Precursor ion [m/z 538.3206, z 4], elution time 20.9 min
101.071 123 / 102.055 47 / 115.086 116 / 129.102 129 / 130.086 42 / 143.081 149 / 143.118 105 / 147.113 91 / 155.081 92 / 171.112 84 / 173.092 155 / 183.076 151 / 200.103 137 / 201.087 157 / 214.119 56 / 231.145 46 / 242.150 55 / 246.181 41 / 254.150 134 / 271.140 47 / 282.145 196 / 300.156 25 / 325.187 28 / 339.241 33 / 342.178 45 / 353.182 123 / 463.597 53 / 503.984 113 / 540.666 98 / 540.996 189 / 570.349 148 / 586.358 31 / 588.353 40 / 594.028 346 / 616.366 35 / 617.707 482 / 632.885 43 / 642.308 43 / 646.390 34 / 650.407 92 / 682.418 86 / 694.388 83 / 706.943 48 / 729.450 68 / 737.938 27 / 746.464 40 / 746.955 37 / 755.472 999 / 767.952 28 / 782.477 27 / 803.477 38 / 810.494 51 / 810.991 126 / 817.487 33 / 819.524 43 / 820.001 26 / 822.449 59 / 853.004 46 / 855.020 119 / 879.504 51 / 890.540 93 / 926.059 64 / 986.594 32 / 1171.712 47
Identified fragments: 101.071 (Imm-Q), 102.055 (a1), 115.086 (int AA-CO), 129.102 (y1-H2O), 130.086 (y1-NH3), 143.081 (int AA), 143.118 (int AV-CO), 147.113 (y1), 171.112 (int AV), 173.092 (a2), 183.076 (b2-H2O), 200.103 (int AQ), 201.087 (b2), 214.119 (int AAA), 242.150 (int QL), 246.181 (y2), 271.140 (int AAQ), 282.145 (b3-H2O), 300.156 (b3), 339.241 (int PLK), 342.178 (int AAAQ), 353.182 (b4-H2O), 503.984 (y13 3+), 570.349 (y15 3+), 586.358 (y10 2+), 594.028 (y16 3+), 616.366 (y5), 617.707 (y17 3+), 650.407 (y11 2+), 706.943 (y12 2+), 729.450 (y6), 746.464 (y13-H2O 2+), 746.955 (y13-NH3 2+), 755.472 (y13 2+), 767.952 (b15 2+), 810.494 (y14-H2O 2+), 810.991 (y14-NH3 2+), 855.020 (y15 2+), 890.540 (y16 2+), 926.059 (y17 2+), 986.594 (y8), 1171.712 (y10)
Proposed peptide: EAVAAAQPLKGKEKLEQLVK (99%)
Modified residues: none
Share of listed intensity explained: 80%
Bonds covered: 13 of 19
Source protein: Thioredoxin domain (Amuc_1841, B2UN47)
Taxon: Akkermansia muciniphila

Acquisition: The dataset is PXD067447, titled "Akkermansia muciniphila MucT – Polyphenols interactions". The sample analysed here came from Akkermansia muciniphila ATCC BAA-835. The study examines how the gut bacterium Akkermansia muciniphila MucT adapts at the proteome level to dietary proanthocyanidins, with attention to iron acquisition and xenosiderophore uptake. Cultures were grown in basal medium with cranberry PACs, grape skin PACs, urolithin A or a vehicle control, in triplicate, and harvested after 12 and 21 hours. Recorded for this sample: strain: MucT (ATCC BAA-835); material: cells; medium: basal medium; treatment: vehicle control; time: 21 h. Enzyme used for proteolysis: trypsin. Spectra were acquired by HCD fragmentation; the instrument was Orbitrap Exploris 480.